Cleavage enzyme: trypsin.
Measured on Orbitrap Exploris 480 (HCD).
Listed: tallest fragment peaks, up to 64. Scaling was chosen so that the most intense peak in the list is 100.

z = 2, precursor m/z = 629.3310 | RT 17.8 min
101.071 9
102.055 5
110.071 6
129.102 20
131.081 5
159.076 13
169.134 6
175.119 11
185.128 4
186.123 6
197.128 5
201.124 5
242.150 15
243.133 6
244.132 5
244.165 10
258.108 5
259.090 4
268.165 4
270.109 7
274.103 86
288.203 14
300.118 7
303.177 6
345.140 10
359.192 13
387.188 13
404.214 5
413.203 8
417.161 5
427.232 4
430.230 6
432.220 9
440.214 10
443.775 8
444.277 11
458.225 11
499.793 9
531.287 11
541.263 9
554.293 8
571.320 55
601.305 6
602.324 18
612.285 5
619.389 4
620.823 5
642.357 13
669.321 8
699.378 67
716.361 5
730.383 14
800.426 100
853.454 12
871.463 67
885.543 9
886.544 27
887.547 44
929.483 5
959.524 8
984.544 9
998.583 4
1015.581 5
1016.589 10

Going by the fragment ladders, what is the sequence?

The uncharged mass of the precursor at m/z 629.3310 (2+) is 1256.647 Da.

Start at 19.018 (water plus a proton) and follow the y series from the C-terminus:
y1 175.119: +156.101 = R
y2 288.203: +113.084 = L/I
y? 571.320: +283.117 = a gap, perhaps P + W
y? 642.357: +71.037 = A
y? 699.378: +57.021 = G
y? 800.426: +101.048 = T
y? 871.463: +71.037 = A
y? 984.544: +113.081 = L/I
Remainder from the last y ion to MH+: 273.11 = a gap, perhaps S + W

The b ladder begins at 1.007 (a proton) and is read from the N-terminus:
b2 159.076: +158.069 = a gap, perhaps A + S, or G + T
b3 274.103: +115.027 = D
b4 387.188: +113.085 = L/I
b5 458.225: +71.037 = A

Result: {158.069}DLATGA{283.117}LR, incomplete where a mass is shown. L stands for leucine or isoleucine, which have the same mass.

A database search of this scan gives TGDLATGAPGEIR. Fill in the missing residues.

TG accounts for the 158.069 gap (calc. 158.069).
PGE accounts for the 283.117 gap (calc. 283.117).
Its calculated mass is 1256.636 Da, and the precursor gives 1256.647.

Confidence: very likely, 90%
Fragment assignments: E immonium = 102.055; a2 = 131.081; b2 = 159.076; y1 = 175.119; internal-LA = 185.128; internal-EI = 243.133; b3 = 274.103; y2 = 288.203; a4 = 359.192; b4 = 387.188; y9-H2O^2 = 427.232; a5 = 430.230; b5-H2O = 440.214; b5 = 458.225; b6-H2O = 541.263; y5-NH3 = 554.293; y5 = 571.320; y6 = 642.357; b8-H2O = 669.321; y7 = 699.378; y8 = 800.426; y9-H2O = 853.454; y9 = 871.463; y10 = 984.544